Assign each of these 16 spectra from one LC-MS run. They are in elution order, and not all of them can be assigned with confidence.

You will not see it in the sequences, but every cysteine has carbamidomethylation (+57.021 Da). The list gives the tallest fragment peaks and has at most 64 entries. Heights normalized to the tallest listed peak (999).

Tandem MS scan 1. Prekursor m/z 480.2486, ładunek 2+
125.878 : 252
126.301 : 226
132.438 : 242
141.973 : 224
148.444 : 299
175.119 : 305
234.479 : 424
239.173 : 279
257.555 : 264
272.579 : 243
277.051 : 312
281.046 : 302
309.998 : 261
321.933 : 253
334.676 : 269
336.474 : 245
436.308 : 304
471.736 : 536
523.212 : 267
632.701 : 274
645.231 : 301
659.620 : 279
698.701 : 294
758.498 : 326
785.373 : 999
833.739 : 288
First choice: no reliable match
Measured neutral mass: 958.483 Da

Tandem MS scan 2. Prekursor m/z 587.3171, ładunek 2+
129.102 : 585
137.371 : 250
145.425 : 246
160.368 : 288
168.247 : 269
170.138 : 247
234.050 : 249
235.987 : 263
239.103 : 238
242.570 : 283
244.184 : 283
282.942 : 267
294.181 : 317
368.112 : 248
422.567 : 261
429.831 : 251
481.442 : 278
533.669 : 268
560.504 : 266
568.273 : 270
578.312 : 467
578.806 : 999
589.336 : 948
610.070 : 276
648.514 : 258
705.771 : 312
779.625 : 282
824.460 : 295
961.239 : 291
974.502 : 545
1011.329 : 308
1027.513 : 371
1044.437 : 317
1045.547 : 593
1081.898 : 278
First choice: KAEQQPPTFK
Confidence: very likely
PTMs: none | Formula: C53H84N14O16 | Protein match: Holocytochrome-c synthase (CYC3, P06182) | Species: Saccharomyces cerevisiae | Measured neutral mass: 1172.620 Da
Peak identities:
129.102 : 585 "y1-H2O"
137.371 : 250 "unassigned"
145.425 : 246 "unassigned"
160.368 : 288 "unassigned"
168.247 : 269 "unassigned"
170.138 : 247 "unassigned"
234.050 : 249 "unassigned"
235.987 : 263 "unassigned"
239.103 : 238 "unassigned"
242.570 : 283 "unassigned"
244.184 : 283 "unassigned"
282.942 : 267 "unassigned"
294.181 : 317 "y2"
368.112 : 248 "unassigned"
422.567 : 261 "unassigned"
429.831 : 251 "unassigned"
481.442 : 278 "unassigned"
533.669 : 268 "unassigned"
560.504 : 266 "unassigned"
568.273 : 270 "b5-NH3"
578.312 : 467 "p-H2O^2+"
578.806 : 999 "p-NH3^2+"
589.336 : 948 "y5"
610.070 : 276 "unassigned"
648.514 : 258 "unassigned"
705.771 : 312 "unassigned"
779.625 : 282 "unassigned"
824.460 : 295 "unassigned"
961.239 : 291 "unassigned"
974.502 : 545 "y8"
1011.329 : 308 "unassigned"
1027.513 : 371 "b9"
1044.437 : 317 "unassigned"
1045.547 : 593 "y9"
1081.898 : 278 "unassigned"

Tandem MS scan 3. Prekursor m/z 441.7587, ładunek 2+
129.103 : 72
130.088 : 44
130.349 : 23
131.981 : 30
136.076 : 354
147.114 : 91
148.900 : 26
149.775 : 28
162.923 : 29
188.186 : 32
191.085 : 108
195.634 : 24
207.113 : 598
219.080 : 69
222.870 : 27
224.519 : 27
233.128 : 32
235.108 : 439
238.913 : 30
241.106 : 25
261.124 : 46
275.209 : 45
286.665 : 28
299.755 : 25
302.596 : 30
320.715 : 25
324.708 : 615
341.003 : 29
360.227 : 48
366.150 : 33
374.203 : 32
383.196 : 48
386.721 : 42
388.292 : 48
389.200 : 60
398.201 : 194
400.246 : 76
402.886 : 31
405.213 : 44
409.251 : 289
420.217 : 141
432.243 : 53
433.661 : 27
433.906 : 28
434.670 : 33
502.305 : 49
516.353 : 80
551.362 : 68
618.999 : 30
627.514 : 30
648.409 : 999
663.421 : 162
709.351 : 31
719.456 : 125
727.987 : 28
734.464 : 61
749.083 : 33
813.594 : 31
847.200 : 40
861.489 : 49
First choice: YAPYLKK
Confidence: very likely
PTMs: none | Formula: C44H67N9O10 | Protein match: Acetyl-CoA hydrolase (ACH1, P32316) | Species: Saccharomyces cerevisiae | Measured neutral mass: 881.503 Da
Peak identities:
129.103 : 72 "y1-H2O"
130.088 : 44 "y1-NH3"
130.349 : 23 "unassigned"
131.981 : 30 "unassigned"
136.076 : 354 "imm. Y"
147.114 : 91 "y1"
148.900 : 26 "unassigned"
149.775 : 28 "unassigned"
162.923 : 29 "unassigned"
188.186 : 32 "unassigned"
191.085 : 108 "unassigned"
195.634 : 24 "unassigned"
207.113 : 598 "a2"
219.080 : 69 "unassigned"
222.870 : 27 "unassigned"
224.519 : 27 "unassigned"
233.128 : 32 "internal PY-CO"
235.108 : 439 "b2"
238.913 : 30 "unassigned"
241.106 : 25 "unassigned"
261.124 : 46 "internal PY"
275.209 : 45 "y2"
286.665 : 28 "unassigned"
299.755 : 25 "unassigned"
302.596 : 30 "unassigned"
320.715 : 25 "unassigned"
324.708 : 615 "y5^2+"
341.003 : 29 "unassigned"
360.227 : 48 "y6^2+"
366.150 : 33 "unassigned"
374.203 : 32 "unassigned"
383.196 : 48 "unassigned"
386.721 : 42 "unassigned"
388.292 : 48 "y3"
389.200 : 60 "unassigned"
398.201 : 194 "unassigned"
400.246 : 76 "unassigned"
402.886 : 31 "unassigned"
405.213 : 44 "unassigned"
409.251 : 289 "unassigned"
420.217 : 141 "unassigned"
432.243 : 53 "unassigned"
433.661 : 27 "unassigned"
433.906 : 28 "unassigned"
434.670 : 33 "unassigned"
502.305 : 49 "internal PYLK"
516.353 : 80 "unassigned"
551.362 : 68 "y4"
618.999 : 30 "unassigned"
627.514 : 30 "unassigned"
648.409 : 999 "y5"
663.421 : 162 "unassigned"
709.351 : 31 "unassigned"
719.456 : 125 "unassigned"
727.987 : 28 "unassigned"
734.464 : 61 "unassigned"
749.083 : 33 "unassigned"
813.594 : 31 "unassigned"
847.200 : 40 "unassigned"
861.489 : 49 "unassigned"

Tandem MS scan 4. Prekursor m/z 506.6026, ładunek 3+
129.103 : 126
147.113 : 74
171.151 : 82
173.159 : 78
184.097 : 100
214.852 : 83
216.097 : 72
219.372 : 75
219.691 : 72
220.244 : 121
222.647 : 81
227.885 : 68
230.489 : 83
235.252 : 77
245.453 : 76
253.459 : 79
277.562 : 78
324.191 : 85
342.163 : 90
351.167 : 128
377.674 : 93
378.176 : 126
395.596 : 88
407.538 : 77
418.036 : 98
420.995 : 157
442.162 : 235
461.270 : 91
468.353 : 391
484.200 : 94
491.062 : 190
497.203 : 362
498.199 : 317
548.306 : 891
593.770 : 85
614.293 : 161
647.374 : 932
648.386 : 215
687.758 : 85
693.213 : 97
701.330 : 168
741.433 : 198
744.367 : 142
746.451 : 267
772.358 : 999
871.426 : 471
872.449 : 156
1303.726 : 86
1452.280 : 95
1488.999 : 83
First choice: unassigned
Measured neutral mass: 1516.786 Da

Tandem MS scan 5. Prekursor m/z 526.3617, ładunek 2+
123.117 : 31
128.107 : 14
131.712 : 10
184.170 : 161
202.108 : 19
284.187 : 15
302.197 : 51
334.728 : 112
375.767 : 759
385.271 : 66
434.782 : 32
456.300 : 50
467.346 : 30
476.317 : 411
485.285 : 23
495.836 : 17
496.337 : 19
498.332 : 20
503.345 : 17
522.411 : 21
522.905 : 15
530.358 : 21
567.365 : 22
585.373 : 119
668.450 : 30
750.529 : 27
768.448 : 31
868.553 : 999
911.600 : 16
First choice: not identified
Measured neutral mass: 1050.709 Da

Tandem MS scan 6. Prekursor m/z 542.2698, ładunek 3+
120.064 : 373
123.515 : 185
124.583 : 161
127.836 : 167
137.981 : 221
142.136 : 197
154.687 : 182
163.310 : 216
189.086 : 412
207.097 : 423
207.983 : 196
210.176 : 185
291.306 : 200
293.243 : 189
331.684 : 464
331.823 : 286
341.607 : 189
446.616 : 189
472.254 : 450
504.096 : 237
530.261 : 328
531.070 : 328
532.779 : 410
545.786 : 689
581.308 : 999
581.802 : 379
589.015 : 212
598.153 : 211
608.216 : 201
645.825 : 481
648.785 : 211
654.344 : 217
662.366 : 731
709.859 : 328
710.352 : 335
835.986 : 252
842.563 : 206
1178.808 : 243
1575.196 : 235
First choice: no reliable match
Measured neutral mass: 1623.788 Da

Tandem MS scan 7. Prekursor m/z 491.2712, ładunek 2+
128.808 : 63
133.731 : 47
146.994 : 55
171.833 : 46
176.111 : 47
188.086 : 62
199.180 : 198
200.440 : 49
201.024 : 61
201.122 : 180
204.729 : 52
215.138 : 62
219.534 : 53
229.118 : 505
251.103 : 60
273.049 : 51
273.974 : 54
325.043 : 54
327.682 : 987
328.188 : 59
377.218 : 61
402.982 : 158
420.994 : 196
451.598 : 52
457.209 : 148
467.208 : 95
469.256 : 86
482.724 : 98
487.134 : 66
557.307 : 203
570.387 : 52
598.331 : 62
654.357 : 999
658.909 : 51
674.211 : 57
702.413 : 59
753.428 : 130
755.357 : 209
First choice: DIVPPGK[+100.0160]R
Confidence: toss-up
Measured neutral mass: 980.528 Da
Peak identities:
128.808 : 63 "unassigned"
133.731 : 47 "unassigned"
146.994 : 55 "unassigned"
171.833 : 46 "unassigned"
176.111 : 47 "unassigned"
188.086 : 62 "unassigned"
199.180 : 198 "unassigned"
200.440 : 49 "unassigned"
201.024 : 61 "unassigned"
201.122 : 180 "a2"
204.729 : 52 "unassigned"
215.138 : 62 "unassigned"
219.534 : 53 "unassigned"
229.118 : 505 "b2"
251.103 : 60 "unassigned"
273.049 : 51 "unassigned"
273.974 : 54 "unassigned"
325.043 : 54 "unassigned"
327.682 : 987 "y5^2+"
328.188 : 59 "b3"
377.218 : 61 "y6^2+"
402.982 : 158 "unassigned"
420.994 : 196 "unassigned"
451.598 : 52 "unassigned"
457.209 : 148 "unassigned"
467.208 : 95 "unassigned"
469.256 : 86 "unassigned"
482.724 : 98 "unassigned"
487.134 : 66 "unassigned"
557.307 : 203 "y4"
570.387 : 52 "unassigned"
598.331 : 62 "unassigned"
654.357 : 999 "y5"
658.909 : 51 "unassigned"
674.211 : 57 "unassigned"
702.413 : 59 "unassigned"
753.428 : 130 "y6"
755.357 : 209 "unassigned"

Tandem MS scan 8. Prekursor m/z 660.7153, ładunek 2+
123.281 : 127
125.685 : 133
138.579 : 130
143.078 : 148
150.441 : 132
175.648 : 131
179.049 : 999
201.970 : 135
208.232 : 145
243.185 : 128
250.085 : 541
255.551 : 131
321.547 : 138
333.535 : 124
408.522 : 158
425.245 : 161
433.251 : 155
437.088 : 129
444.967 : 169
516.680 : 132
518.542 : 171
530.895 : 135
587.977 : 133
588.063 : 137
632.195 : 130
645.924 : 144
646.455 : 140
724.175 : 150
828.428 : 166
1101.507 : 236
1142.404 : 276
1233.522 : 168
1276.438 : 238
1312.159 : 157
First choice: no peptide assigned
Measured neutral mass: 1319.416 Da

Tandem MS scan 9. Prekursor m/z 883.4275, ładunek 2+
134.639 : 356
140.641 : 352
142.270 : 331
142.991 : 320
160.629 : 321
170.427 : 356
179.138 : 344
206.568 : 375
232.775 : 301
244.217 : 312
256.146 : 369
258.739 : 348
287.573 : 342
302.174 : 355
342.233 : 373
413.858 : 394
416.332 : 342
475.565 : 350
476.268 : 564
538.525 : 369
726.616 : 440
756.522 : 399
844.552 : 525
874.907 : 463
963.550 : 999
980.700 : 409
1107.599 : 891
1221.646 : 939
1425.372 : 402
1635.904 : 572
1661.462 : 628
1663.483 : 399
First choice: DSNK[+100.0160]NGSSVSTILDTK
Confidence: likely
Measured neutral mass: 1764.840 Da
Peak identities:
134.639 : 356 "unassigned"
140.641 : 352 "unassigned"
142.270 : 331 "unassigned"
142.991 : 320 "unassigned"
160.629 : 321 "unassigned"
170.427 : 356 "unassigned"
179.138 : 344 "unassigned"
206.568 : 375 "unassigned"
232.775 : 301 "unassigned"
244.217 : 312 "unassigned"
256.146 : 369 "unassigned"
258.739 : 348 "unassigned"
287.573 : 342 "unassigned"
302.174 : 355 "internal STI"
342.233 : 373 "unassigned"
413.858 : 394 "unassigned"
416.332 : 342 "unassigned"
475.565 : 350 "unassigned"
476.268 : 564 "y4"
538.525 : 369 "unassigned"
726.616 : 440 "unassigned"
756.522 : 399 "unassigned"
844.552 : 525 "unassigned"
874.907 : 463 "p-NH3^2+"
963.550 : 999 "y9"
980.700 : 409 "unassigned"
1107.599 : 891 "y11"
1221.646 : 939 "y12"
1425.372 : 402 "unassigned"
1635.904 : 572 "unassigned"
1661.462 : 628 "unassigned"
1663.483 : 399 "unassigned"

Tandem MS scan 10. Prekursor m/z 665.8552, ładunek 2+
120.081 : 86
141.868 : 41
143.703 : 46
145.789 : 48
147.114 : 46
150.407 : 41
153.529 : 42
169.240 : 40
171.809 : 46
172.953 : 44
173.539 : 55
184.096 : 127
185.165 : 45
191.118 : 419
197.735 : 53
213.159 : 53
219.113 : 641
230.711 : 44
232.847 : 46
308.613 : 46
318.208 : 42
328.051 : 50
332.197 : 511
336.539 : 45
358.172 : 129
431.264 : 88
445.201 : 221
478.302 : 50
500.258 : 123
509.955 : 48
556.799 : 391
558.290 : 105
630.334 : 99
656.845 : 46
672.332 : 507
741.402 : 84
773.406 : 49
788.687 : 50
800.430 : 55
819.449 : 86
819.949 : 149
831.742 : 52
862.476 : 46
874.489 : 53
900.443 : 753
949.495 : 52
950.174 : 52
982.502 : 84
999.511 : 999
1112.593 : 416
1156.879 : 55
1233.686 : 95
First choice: no reliable match
Measured neutral mass: 1329.696 Da

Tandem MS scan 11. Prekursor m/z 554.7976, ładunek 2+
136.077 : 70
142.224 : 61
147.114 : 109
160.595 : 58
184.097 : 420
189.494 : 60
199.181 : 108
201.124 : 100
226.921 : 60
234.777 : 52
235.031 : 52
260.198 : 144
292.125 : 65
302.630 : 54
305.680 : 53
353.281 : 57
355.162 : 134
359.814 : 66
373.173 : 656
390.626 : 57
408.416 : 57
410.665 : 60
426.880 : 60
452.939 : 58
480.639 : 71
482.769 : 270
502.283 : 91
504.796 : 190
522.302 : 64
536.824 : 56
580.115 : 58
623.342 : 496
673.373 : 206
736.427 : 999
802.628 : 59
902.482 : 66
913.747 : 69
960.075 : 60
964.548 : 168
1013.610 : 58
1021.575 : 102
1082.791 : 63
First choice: SGK[+100.0160]IFVETK
Confidence: likely
Measured neutral mass: 1107.581 Da
Peak identities:
136.077 : 70 "unassigned"
142.224 : 61 "unassigned"
147.114 : 109 "y1"
160.595 : 58 "unassigned"
184.097 : 420 "unassigned"
189.494 : 60 "unassigned"
199.181 : 108 "unassigned"
201.124 : 100 "unassigned"
226.921 : 60 "unassigned"
234.777 : 52 "unassigned"
235.031 : 52 "unassigned"
260.198 : 144 "unassigned"
292.125 : 65 "unassigned"
302.630 : 54 "unassigned"
305.680 : 53 "unassigned"
353.281 : 57 "unassigned"
355.162 : 134 "b3-H2O"
359.814 : 66 "unassigned"
373.173 : 656 "b3"
390.626 : 57 "unassigned"
408.416 : 57 "unassigned"
410.665 : 60 "unassigned"
426.880 : 60 "unassigned"
452.939 : 58 "unassigned"
480.639 : 71 "unassigned"
482.769 : 270 "y7^2+"
502.283 : 91 "y8-H2O^2+"
504.796 : 190 "unassigned"
522.302 : 64 "unassigned"
536.824 : 56 "unassigned"
580.115 : 58 "unassigned"
623.342 : 496 "y5"
673.373 : 206 "unassigned"
736.427 : 999 "y6"
802.628 : 59 "unassigned"
902.482 : 66 "unassigned"
913.747 : 69 "unassigned"
960.075 : 60 "unassigned"
964.548 : 168 "y7"
1013.610 : 58 "unassigned"
1021.575 : 102 "y8"
1082.791 : 63 "unassigned"

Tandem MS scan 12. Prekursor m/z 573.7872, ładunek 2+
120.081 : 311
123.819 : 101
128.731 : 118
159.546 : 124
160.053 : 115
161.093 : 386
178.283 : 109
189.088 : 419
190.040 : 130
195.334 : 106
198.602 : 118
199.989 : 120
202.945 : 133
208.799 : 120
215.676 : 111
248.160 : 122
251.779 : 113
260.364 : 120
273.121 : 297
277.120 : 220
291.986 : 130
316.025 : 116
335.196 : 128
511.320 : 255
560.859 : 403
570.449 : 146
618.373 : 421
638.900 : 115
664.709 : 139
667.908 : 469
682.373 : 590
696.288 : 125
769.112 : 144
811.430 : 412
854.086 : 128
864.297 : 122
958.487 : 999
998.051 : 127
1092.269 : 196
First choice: not identified
Measured neutral mass: 1145.560 Da

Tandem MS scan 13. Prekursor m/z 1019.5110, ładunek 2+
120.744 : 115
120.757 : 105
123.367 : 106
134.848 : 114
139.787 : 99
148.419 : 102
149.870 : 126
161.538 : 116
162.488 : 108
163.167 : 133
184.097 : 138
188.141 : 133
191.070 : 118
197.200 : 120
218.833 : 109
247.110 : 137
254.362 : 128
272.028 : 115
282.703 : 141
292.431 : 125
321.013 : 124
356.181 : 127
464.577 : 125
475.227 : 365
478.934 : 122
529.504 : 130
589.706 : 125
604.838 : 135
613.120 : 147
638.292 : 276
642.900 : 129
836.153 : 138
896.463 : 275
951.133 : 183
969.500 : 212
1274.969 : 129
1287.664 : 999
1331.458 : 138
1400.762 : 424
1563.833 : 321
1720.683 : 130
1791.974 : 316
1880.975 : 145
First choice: VM[+15.9949]K[+100.0160]YIGENELVDGISVR
Confidence: toss-up
Measured neutral mass: 2037.007 Da
Peak identities:
120.744 : 115 "unassigned"
120.757 : 105 "unassigned"
123.367 : 106 "unassigned"
134.848 : 114 "unassigned"
139.787 : 99 "unassigned"
148.419 : 102 "unassigned"
149.870 : 126 "unassigned"
161.538 : 116 "unassigned"
162.488 : 108 "unassigned"
163.167 : 133 "unassigned"
184.097 : 138 "unassigned"
188.141 : 133 "unassigned"
191.070 : 118 "unassigned"
197.200 : 120 "unassigned"
218.833 : 109 "unassigned"
247.110 : 137 "b2"
254.362 : 128 "unassigned"
272.028 : 115 "unassigned"
282.703 : 141 "unassigned"
292.431 : 125 "unassigned"
321.013 : 124 "unassigned"
356.181 : 127 "unassigned"
464.577 : 125 "unassigned"
475.227 : 365 "b3"
478.934 : 122 "unassigned"
529.504 : 130 "unassigned"
589.706 : 125 "unassigned"
604.838 : 135 "unassigned"
613.120 : 147 "unassigned"
638.292 : 276 "b4"
642.900 : 129 "unassigned"
836.153 : 138 "unassigned"
896.463 : 275 "y15^2+"
951.133 : 183 "unassigned"
969.500 : 212 "unassigned"
1274.969 : 129 "unassigned"
1287.664 : 999 "y12"
1331.458 : 138 "unassigned"
1400.762 : 424 "y13"
1563.833 : 321 "y14"
1720.683 : 130 "unassigned"
1791.974 : 316 "unassigned"
1880.975 : 145 "unassigned"

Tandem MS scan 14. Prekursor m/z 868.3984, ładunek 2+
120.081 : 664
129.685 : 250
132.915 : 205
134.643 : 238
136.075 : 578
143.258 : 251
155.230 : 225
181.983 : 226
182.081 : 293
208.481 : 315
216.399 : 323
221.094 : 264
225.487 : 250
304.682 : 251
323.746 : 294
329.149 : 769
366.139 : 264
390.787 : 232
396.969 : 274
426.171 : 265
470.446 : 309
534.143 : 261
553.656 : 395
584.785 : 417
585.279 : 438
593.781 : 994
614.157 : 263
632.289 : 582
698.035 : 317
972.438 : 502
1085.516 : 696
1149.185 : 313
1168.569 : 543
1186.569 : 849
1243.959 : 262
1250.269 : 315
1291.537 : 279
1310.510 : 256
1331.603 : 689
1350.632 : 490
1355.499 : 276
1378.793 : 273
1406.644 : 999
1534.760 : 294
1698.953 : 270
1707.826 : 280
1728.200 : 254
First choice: unidentified
Measured neutral mass: 1734.782 Da

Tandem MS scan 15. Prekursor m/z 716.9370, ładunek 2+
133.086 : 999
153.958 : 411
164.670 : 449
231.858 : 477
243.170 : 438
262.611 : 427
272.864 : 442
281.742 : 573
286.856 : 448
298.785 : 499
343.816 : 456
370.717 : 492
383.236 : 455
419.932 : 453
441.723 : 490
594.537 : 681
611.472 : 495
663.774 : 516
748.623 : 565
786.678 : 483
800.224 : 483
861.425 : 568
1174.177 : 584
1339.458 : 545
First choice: not identified
Measured neutral mass: 1431.859 Da

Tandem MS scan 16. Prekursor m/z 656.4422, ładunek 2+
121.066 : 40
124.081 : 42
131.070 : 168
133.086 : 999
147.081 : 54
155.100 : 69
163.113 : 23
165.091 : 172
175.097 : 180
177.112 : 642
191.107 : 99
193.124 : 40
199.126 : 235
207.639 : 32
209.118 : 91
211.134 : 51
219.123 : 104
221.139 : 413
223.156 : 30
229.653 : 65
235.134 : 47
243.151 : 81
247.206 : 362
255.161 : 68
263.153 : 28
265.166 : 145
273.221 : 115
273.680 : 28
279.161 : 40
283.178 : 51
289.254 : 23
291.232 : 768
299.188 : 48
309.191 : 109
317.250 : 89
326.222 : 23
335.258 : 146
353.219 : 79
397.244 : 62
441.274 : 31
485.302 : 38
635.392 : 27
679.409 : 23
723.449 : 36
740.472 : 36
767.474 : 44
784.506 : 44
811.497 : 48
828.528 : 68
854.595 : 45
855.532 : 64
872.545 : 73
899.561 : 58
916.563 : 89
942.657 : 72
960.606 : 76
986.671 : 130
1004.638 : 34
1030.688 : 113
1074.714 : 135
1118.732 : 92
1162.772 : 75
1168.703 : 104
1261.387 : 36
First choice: not identified
Measured neutral mass: 1310.870 Da

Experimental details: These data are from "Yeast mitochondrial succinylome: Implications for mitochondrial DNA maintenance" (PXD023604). In terms of species, the sample is from Saccharomyces cerevisiae. The study maps lysine succinylation of proteins in purified mitochondria of Saccharomyces cerevisiae. Mitoplasts from wild type and an LSC1 deletion strain (succinyl-CoA ligase subunit) were analysed in biological triplicates, with anti-succinyllysine enrichment and a protein background aliquot. Conditions of this sample: material: mitochondria (mitoplasts); genotype: wild type; extract: anti-succinyllysine enrichment. Protease for the digest: trypsin. Instrument: LTQ Orbitrap Elite, HCD.